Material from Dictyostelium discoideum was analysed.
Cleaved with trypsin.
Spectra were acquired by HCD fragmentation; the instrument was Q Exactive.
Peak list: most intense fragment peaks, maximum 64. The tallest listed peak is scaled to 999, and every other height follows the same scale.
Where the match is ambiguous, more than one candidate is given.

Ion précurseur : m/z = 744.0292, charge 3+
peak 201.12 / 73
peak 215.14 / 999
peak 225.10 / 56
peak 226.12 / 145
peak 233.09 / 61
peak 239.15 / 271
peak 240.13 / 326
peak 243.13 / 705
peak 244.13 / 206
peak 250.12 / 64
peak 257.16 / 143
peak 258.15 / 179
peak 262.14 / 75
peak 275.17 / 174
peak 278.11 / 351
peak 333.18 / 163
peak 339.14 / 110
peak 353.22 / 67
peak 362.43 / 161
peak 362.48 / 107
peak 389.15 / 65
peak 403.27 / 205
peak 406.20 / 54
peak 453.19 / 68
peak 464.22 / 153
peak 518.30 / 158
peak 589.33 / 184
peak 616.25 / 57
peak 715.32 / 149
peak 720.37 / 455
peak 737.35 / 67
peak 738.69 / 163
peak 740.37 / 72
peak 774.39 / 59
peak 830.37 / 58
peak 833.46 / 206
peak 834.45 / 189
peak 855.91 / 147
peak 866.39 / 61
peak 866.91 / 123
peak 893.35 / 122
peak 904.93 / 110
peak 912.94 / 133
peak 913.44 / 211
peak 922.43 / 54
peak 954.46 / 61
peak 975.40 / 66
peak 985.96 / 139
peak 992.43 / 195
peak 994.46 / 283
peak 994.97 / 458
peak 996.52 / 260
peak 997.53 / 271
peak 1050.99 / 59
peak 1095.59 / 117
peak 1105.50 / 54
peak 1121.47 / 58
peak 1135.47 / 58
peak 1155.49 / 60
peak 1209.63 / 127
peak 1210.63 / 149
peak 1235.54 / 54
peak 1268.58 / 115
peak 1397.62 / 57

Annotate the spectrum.
y2 +QK: 275.17
y3 +K: 403.27
y4 +D: 518.30
y5 +A: 589.33
y6 +M: 720.37
y7 +I: 833.46
y8 +Y: 996.52
y9 +V: 1095.59
y10 +N: 1209.63
y13^2 +NSH: 774.39
y14^2 +Y: 855.91
y15^2 +N: 912.94
b2 +LE: 243.13
b3 +Y: 406.20
b11: 1397.62
y2-H2O: 257.16
y2-NH3: 258.15
y16-NH3^2: 985.96
a2: 215.14
internal SH: 225.10
internal DK: 244.13
internal YN-CO: 250.12
internal YN: 278.11
internal NSH: 339.14
internal NSHN: 453.19
y15^2 M+1: 913.44
y8 M+1: 997.53
y10 M+1: 1210.63

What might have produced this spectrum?
LEYNYNSHNVYIMADKQK
Match confidence: 0.99

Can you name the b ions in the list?
b2, b3 and b11.

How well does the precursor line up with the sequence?
The error is +6.0 ppm relative to the theoretical m/z of 744.0248.